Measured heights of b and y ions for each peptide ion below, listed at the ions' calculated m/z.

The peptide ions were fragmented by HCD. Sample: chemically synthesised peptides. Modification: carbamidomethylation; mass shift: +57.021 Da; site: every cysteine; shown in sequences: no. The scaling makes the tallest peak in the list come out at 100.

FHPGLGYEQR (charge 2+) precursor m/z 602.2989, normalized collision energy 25
[285.135,82%] b2,[303.178,3%] y2,[460.235,13%] y8^2,[528.765,5%] y9^2,[552.293,1%] b5
[652.305,3%] y5,[822.410,3%] y7,[919.463,100%] y8

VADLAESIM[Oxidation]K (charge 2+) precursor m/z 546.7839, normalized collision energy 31
[147.113,100%] y1,[171.113,61%] b2,[286.140,72%] b3,[294.148,20%] y2,[399.224,6%] b4
[407.232,34%] y3,[470.261,6%] b5,[494.264,26%] y4,[623.307,37%] y5,[694.344,61%] y6
[807.428,28%] y7,[922.455,70%] y8,[993.492,30%] y9

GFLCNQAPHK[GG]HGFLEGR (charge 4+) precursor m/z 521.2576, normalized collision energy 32
[175.119,3%] y1,[205.097,27%] b2,[232.140,19%] y2,[318.181,5%] b3,[361.183,10%] y3
[398.876,1%] y9^3,[408.212,9%] y7^2,[431.227,4%] y10^3,[454.906,2%] y11^3,[474.267,14%] y4
[529.281,9%] y8^2,[535.606,8%] y13^3,[588.950,45%] y14^3,[597.810,29%] y9^2,[621.336,9%] y5
[626.644,12%] y15^3,[646.336,100%] y10^2,[678.357,31%] y6,[681.855,41%] y11^2,[745.884,11%] y12^2
[802.906,43%] y13^2,[815.416,25%] y7,[882.921,15%] y14^2,[1057.554,10%] y8,[1194.613,3%] y9
[1291.665,6%] y10,[1362.703,2%] y11

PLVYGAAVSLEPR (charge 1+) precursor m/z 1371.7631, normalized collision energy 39
[175.119,27%] y1,[211.144,53%] b2,[272.172,100%] y2,[310.213,35%] b3,[401.214,3%] y3
[473.276,8%] b4,[514.298,4%] y4,[530.297,10%] b5,[601.334,21%] b6,[672.372,22%] b7
[700.399,3%] y6,[771.436,8%] y7,[842.473,2%] y8,[858.472,4%] b9,[899.495,3%] y9
[1062.558,2%] y10,[1100.599,1%] b11

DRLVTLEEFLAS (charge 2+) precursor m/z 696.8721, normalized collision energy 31
[106.050,5%] y1,[177.087,19%] y2,[290.171,2%] y3,[414.235,9%] b7^2,[478.756,32%] b8^2
[484.288,14%] b4,[552.290,13%] b9^2,[585.336,6%] b5,[608.832,2%] b10^2,[698.420,13%] b6
[827.462,22%] b7,[956.505,100%] b8,[1103.573,91%] b9,[1216.657,29%] b10

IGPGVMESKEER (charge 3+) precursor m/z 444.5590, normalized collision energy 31
[171.113,21%] b2,[175.119,12%] y1,[281.153,1%] y4^2,[304.162,26%] y2,[324.669,22%] y5^2
[389.190,3%] y6^2,[433.204,21%] y3,[454.711,31%] y7^2,[504.245,17%] y8^2,[532.756,69%] y9^2
[561.299,8%] y4,[581.282,69%] y10^2,[609.793,100%] y11^2,[648.331,31%] y5,[777.374,34%] y6
[908.414,77%] y7,[1007.483,6%] y8,[1064.504,23%] y9